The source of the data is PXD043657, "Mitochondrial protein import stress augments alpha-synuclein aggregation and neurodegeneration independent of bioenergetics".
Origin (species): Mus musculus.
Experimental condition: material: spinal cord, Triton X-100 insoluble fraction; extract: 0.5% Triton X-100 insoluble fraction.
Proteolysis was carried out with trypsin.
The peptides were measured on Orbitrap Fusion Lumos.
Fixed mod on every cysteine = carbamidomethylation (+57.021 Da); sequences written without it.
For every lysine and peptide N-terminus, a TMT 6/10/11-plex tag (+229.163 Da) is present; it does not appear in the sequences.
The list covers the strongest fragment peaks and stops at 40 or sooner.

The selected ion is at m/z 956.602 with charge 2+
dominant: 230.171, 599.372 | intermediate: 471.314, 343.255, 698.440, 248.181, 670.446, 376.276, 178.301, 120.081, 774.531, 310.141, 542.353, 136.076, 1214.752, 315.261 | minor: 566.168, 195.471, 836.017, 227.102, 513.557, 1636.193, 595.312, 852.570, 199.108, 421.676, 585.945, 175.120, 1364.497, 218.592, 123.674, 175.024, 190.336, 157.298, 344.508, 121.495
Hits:
1. LQAGVPETIATLLK | 99%
Molecular formula: C82[13C]8H156N18[15N]2O24; Species: Mus musculus; Residues whose order the peaks leave open: P6-I9, A10-L13
Fragment ions: 230.171: tag ion, 315.261: a1+, 343.255: b1+, 376.276: y1+, 471.314: b2+, 542.353: b3+, 599.372: b4+, 670.446: a5+, 698.440: b5+, 774.531: y5+, 1214.752: y9+